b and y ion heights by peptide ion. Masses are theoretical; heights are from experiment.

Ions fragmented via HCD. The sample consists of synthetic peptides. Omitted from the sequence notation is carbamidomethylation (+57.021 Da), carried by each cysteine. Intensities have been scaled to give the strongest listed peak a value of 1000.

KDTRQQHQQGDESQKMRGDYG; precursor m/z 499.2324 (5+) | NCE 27
```text
239.103=200 [y2]
244.129=200 [b2]
341.509=300 [b8 3+]
384.195=300 [b9 3+]
413.697=100 [y7 2+]
441.545=200 [b11 3+]
447.731=1000 [b7 2+]
484.559=300 [b12 3+]
511.760=300 [b8 2+]
513.570=200 [b13 3+]
521.243=400 [y9 2+]
533.567=300 [y14 3+]
585.764=300 [y10 2+]
671.788=800 [y12 2+]
698.293=500 [y6]
726.335=200 [b12 2+]
735.818=500 [y13 2+]
826.388=200 [y7]
```

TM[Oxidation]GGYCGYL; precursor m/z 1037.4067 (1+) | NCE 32
```text
249.090=780 [b2]
295.165=260 [y2]
306.112=250 [b3]
363.133=1000 [b4]
512.217=620 [y4]
526.197=750 [b5]
675.281=150 [y5]
686.227=170 [b6]
743.249=150 [b7]
906.312=160 [b8]
```

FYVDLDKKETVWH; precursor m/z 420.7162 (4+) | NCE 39
```text
156.077=1000 [y1]
311.139=60 [b2]
342.156=270 [y2]
400.208=10 [y6 2+]
441.224=30 [y3]
464.256=40 [y7 2+]
521.769=20 [y8 2+]
542.272=40 [y4]
578.311=20 [y9 2+]
635.825=30 [y10 2+]
671.315=40 [y5]
799.410=50 [y6]
1042.532=10 [y8]
```